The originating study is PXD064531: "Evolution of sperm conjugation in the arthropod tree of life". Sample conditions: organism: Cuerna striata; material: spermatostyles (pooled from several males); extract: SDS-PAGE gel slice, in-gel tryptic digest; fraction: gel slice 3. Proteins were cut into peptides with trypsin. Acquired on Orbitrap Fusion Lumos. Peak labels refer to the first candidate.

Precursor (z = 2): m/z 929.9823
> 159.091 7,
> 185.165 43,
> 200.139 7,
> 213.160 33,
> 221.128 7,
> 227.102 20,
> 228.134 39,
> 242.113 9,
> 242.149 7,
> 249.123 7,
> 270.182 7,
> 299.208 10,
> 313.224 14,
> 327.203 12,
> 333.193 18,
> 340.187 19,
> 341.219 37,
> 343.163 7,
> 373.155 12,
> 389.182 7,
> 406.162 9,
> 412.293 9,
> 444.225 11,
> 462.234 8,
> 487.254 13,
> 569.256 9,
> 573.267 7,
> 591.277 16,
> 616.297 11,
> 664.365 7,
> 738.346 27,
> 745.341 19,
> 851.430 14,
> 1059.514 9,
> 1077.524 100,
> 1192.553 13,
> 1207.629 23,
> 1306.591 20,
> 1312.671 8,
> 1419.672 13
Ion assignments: y2 at 333.193 | y3 at 462.234 | y4 at 591.277 | y5 at 738.346 | y6 at 851.430 | y8 at 1077.524 | y9 at 1192.553 | y10 at 1306.591 | y11 at 1419.672 | b2 at 213.160 | b4 at 341.219 | y3-18 at 444.225 | y4-18 at 573.267 | y8-18 at 1059.514 | a2 at 185.165 | a4 at 313.224 | int LN-28 at 200.139 | int PE at 227.102 | int LN at 228.134 | int GVL at 270.182 | int VLN at 327.203 | int PEL at 340.187 | int LNN(deam) at 343.163 | int FEE at 406.162 | int PELF at 487.254 | int PELFE at 616.297 | int PELFEE at 745.341 | imm W at 159.091
Likeliest peptide: IVAGVLNN(deam)PELFEEWK
Probability: 98%
Other candidates: none close
Modified residues: deamidation on N8
Chemical formula: C87H131N19O26
Calculated monoisotopic mass: 1857.9513 Da
Intensity explained: 83%
Cleavages seen: 11 of 15
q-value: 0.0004
From protein: aspartate transaminase (g.39573, A0A1B6EL05)